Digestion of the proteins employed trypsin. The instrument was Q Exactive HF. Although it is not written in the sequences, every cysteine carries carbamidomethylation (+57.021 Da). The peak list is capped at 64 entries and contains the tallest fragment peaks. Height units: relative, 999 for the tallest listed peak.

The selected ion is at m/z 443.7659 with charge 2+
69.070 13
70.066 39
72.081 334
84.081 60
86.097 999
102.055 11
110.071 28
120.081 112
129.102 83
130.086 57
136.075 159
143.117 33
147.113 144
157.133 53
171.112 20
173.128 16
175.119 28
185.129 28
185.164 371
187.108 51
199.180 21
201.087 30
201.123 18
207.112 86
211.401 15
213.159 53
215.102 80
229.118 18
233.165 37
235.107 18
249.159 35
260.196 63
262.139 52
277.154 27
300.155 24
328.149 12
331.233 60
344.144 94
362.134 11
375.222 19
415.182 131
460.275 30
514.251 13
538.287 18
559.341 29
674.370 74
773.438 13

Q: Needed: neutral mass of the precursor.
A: First m/z − 1.00728, then × 2: 885.517 Da.

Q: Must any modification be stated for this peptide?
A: No, none.

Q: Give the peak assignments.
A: 86.097 [L/I immonium], 185.164 [a2], 72.081 [V immonium], 147.113 [y1], 415.182 [internal DVEA], 344.144 [internal DVE], 129.102 [y1-H2O], 215.102 [internal VD], 674.370 [y6], 260.196 [y2], 331.233 [y3], 84.081 [K-NH3 immonium], 130.086 [y1-NH3], 213.159 [b2], 157.133 [internal AI-CO], 187.108 [internal VD-CO], 201.087 [internal EA], 460.275 [y4], 559.341 [y5], 185.129 [internal AI], 300.155 [internal VEA], 201.123 [internal VE-CO], 229.118 [internal VE], 538.287 [b5-H2O], 773.438 [y7], 102.055 [E immonium]

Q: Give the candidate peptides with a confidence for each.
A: LVDVEAIK (confidence 0.99)

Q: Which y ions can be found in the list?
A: y1, y2, y3, y4, y5, y6 and y7.

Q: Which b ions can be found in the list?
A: b2.